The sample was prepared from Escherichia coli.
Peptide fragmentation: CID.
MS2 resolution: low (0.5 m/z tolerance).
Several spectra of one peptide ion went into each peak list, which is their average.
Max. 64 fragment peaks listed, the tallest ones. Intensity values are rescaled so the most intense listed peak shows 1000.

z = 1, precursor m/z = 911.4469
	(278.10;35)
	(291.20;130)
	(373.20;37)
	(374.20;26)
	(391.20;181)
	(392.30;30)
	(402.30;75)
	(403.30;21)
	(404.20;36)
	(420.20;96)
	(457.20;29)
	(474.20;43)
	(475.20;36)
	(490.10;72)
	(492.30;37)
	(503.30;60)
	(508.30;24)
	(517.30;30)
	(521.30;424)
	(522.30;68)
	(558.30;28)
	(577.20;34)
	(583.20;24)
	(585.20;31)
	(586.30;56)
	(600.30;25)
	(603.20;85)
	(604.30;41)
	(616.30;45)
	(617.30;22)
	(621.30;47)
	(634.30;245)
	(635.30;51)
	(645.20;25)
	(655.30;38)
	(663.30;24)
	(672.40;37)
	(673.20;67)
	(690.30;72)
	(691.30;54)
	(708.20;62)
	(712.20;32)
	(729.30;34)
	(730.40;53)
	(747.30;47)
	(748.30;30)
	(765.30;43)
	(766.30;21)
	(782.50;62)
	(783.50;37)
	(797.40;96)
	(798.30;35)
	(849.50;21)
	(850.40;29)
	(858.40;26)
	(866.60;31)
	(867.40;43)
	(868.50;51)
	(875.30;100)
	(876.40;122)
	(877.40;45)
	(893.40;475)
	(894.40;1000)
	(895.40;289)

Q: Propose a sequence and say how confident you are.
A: {"NYITESGK": 0.99}

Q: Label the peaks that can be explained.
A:
precursor-NH3+	894.40
precursor-H2O+	893.40
y5+	521.30
y6+	634.30
b3+	391.20
y3+	291.20
y7+	797.40
y4+	420.20
b5-H2O+	603.20
y5+ iso1	522.30
y6+ iso1	635.30
b5-H2O+ iso1	604.30
y7+ iso1	798.30
b3+ iso1	392.30

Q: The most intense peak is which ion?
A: The identity of the m/z 894.40 peak is precursor-NH3+: the whole peptide after loss of ammonia.